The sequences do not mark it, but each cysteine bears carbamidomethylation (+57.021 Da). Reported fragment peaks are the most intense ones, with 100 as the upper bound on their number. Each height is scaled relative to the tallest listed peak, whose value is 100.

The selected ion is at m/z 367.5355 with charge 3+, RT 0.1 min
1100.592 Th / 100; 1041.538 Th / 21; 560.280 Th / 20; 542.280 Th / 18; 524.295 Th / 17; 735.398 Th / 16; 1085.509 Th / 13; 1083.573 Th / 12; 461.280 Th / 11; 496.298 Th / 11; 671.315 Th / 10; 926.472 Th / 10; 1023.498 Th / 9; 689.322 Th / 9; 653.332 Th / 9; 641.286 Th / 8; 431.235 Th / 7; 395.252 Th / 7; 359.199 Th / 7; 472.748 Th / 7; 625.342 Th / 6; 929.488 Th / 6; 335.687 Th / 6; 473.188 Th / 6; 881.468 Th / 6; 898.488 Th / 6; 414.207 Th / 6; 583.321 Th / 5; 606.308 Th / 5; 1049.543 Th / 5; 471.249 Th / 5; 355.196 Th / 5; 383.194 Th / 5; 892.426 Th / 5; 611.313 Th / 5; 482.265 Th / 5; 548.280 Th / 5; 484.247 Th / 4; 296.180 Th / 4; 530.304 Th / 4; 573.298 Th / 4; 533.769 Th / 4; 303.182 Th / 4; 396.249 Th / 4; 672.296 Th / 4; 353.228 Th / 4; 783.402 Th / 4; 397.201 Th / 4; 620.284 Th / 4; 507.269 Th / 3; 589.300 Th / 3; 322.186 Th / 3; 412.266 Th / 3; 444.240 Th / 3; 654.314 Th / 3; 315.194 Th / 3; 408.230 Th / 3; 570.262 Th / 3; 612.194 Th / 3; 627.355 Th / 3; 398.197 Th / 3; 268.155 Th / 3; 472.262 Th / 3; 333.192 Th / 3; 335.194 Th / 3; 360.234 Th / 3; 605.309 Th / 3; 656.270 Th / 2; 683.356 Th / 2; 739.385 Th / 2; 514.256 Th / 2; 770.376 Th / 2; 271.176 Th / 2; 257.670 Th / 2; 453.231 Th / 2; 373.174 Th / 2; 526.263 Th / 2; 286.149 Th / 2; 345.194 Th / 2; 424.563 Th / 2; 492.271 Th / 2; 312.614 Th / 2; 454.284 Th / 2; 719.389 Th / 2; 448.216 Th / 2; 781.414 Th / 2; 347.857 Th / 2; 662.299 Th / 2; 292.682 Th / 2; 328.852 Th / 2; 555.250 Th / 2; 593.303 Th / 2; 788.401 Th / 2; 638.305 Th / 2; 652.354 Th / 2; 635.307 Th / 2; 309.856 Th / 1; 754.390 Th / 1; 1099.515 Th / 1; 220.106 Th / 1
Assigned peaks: 1100.592 p, 560.280 y4, 524.295 b4-17, 671.315 y5-18, 926.472 b7, 689.322 y5, 653.332 b5-17, 431.235 y3, 395.252 b3-17, 472.748 y7(2+), 335.687 b5(2+), 898.488 a7, 414.207 y3-17, 296.180 b2-17, 303.182 y2, 672.296 y5-17, 770.376 y6-18, 286.149 y2-17, 788.401 y6, 652.354 b5-18
Assignment: RRVEEQQR
Confidence: 0.99
Next best: none close
Modified residues: none | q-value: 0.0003 | Protein match: Misshapen-like kinase 1 (Mink1, Q9JM52) | Precursor neutral mass: 1099.585 Da | Residues whose order the peaks leave open: none

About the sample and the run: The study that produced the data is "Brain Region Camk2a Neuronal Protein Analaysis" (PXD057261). Origin (species): Mus musculus. Recorded for this sample: extract: BONCAT-labelled protein enrichment (DBCO beads). The peptides come from proteins digested with trypsin. Data were collected on timsTOF Pro.